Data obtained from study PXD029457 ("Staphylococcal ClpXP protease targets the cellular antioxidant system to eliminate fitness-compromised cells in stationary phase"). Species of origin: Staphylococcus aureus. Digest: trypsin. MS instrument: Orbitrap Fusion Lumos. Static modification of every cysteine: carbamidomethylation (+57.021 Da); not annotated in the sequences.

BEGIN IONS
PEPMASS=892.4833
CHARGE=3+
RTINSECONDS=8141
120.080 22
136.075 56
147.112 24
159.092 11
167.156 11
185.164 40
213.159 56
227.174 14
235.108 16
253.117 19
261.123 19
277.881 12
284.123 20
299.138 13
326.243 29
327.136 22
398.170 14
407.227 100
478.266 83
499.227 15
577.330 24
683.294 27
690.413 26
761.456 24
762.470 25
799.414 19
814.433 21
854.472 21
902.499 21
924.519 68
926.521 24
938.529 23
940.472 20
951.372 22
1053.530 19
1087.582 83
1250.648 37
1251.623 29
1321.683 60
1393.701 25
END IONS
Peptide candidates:
- VILLDSGGSLAGSLAAYYYAIVAPYK (90%)
Modifications: none | Molecular formula: C127H195N27O36 | Precursor mass error: +0.8 ppm | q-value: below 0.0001 | Precursor neutral mass: 2674.428 Da | Residues the ladder does not order: V1-I2, L4-A15, P24-Y25
What each peak is: y1 147.112, y3 407.227, y4 478.266, y5 577.330, y6 690.413, y7 761.456, y8 924.519, y9 1087.582, y10 1250.648, y11 1321.683, b2 213.159, b3 326.243, a2 185.164, internal IL 227.174, internal AY 235.108, internal PY 261.123, internal YY-CO 299.138, internal YY 327.136, internal AYY 398.170, immonium Y 136.075